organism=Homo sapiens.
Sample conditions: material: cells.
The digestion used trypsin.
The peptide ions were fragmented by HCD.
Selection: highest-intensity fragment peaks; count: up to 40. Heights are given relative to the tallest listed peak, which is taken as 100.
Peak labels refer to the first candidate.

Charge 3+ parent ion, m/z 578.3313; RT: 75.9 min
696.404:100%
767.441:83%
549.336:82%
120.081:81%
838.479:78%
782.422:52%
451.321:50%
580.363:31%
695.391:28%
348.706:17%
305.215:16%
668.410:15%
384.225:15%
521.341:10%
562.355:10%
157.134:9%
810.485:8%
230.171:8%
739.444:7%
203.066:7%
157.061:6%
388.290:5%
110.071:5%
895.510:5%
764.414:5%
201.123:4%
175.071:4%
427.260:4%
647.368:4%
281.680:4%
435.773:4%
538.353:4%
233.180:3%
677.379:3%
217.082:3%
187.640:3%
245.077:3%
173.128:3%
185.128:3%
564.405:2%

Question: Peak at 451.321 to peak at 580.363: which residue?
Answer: The observed gap, 129.042, agrees with the residue mass of glutamate (E), 129.043.

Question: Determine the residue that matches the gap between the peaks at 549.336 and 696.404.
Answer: A difference of 147.068 is observed; it matches phenylalanine (F), residue mass 147.068.

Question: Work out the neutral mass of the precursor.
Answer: Subtract 1.00728 from the m/z and multiply the result by 3: 1731.972 Da.

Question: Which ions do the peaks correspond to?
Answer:
mz,ion
451.32,y1 +K[TMTpro]
580.36,y2 +E
695.39,y3 +D
782.42,y4 +S
895.51,y5 +I
549.34,b2 +[TMTpro]-PF
696.40,b3 +F
767.44,b4 +A
838.48,b5 +A
562.36,y2-H2O
281.68,y2-H2O^2
677.38,y3-H2O
764.41,y4-H2O
521.34,a2
668.41,a3
739.44,a4
810.49,a5
157.13,internal AI-CO
173.13,internal IS-CO
175.07,internal SD-CO
185.13,internal AI
201.12,internal IS
203.07,internal SD
217.08,internal DE-CO
245.08,internal DE
120.08,F immonium
305.22,intact tag

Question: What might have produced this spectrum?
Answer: [TMTpro]-PFFAAISDEK[TMTpro]
Confidence: confident, 99%